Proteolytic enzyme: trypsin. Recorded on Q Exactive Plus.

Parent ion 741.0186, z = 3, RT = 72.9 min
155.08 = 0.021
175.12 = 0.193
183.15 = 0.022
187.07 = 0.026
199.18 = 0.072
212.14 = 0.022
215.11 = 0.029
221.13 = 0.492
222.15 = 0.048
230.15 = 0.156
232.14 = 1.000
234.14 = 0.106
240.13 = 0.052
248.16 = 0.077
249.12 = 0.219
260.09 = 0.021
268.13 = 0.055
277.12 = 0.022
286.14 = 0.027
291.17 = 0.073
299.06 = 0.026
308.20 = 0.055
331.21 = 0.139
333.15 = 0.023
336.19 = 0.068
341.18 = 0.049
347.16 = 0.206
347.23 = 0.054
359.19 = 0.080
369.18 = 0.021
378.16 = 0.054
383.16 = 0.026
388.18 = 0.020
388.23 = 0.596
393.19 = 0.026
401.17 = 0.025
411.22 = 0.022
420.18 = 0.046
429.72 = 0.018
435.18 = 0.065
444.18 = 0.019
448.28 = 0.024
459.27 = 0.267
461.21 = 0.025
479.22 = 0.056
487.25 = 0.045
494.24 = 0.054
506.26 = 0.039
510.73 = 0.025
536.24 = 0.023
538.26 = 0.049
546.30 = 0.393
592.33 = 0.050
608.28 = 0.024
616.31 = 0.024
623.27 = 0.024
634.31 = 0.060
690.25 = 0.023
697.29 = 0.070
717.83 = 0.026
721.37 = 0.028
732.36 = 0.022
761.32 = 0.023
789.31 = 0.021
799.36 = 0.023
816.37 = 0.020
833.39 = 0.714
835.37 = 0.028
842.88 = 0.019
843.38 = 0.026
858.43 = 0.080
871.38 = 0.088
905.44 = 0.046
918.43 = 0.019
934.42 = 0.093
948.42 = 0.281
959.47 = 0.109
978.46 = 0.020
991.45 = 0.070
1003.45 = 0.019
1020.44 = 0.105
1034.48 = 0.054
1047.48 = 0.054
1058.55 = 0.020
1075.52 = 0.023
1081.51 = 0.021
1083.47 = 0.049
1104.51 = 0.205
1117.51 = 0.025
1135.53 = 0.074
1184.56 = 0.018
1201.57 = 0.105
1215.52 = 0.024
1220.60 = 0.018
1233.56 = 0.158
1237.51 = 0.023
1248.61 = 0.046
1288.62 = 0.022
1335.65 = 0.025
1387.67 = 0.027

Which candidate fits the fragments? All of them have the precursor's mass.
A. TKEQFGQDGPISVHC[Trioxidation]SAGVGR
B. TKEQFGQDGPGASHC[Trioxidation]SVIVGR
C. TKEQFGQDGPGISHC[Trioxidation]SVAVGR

Candidate A. Matched b and y ions stand at 18 for A, 10 for B and 9 for C.

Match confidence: fairly high, 90%
Assignments: 155.08 [internal GP], 175.12 [y1], 212.14 [b2-H2O], 215.11 [y2-NH3], 230.15 [b2], 232.14 [y2], 331.21 [y3], 333.15 [internal QFG], 341.18 [b3-H2O], 359.19 [b3], 388.23 [y4], 459.27 [y5], 487.25 [b4], 510.73 [y10^2], 536.24 [b10-NH3^2], 546.30 [y6], 616.31 [b5-H2O], 634.31 [b5], 697.29 [y7], 934.42 [b8], 991.45 [b9], 1020.44 [y10], 1184.56 [b11-NH3], 1201.57 [b11], 1288.62 [b12], 1387.67 [b13]